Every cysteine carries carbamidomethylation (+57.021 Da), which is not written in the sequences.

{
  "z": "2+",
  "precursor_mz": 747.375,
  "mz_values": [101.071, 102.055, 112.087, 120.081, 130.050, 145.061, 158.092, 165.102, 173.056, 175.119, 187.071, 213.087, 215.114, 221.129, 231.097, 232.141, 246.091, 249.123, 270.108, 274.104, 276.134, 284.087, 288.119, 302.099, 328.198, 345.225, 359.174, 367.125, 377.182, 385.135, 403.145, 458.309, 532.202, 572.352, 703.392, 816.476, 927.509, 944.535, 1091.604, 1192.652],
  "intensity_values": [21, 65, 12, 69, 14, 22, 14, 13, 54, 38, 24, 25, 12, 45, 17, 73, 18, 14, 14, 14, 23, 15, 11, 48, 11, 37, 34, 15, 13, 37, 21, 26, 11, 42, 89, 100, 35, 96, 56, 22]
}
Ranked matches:
* DGETFQLMNLLGR: 99%
Molecular formula: C64H104N18O21S
Calculated monoisotopic mass: 1492.7344 Da
Backbone bonds with an ion: 11 of 12
Precursor neutral mass: 1492.735 Da
Fragment ions:
101.07 imm. Q
102.06 imm. E
112.09 imm. R-NH3
120.08 imm. F
145.06 a2
158.09 y1-NH3
173.06 b2
175.12 y1
187.07 internal GE
213.09 internal ET-H2O
215.11 y2-NH3
221.13 internal TF-CO
231.10 internal ET
232.14 y2
246.09 internal MN
249.12 internal TF
270.11 internal GET-H2O
274.10 a3
276.13 internal FQ
284.09 b3-H2O
288.12 internal GET
302.10 b3
328.20 y3-NH3
345.23 y3
359.17 internal LMN
377.18 internal TFQ
385.14 b4-H2O
403.15 b4
458.31 y4
532.20 b5-H2O
572.35 y5
703.39 y6
816.48 y7
927.51 y8-NH3
944.54 y8
1091.60 y9
1192.65 y10

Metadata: The sample originates from Rattus norvegicus. The sample: method: nanoLC-MS/MS, data-dependent acquisition, label-free. Cleavage enzyme: trypsin.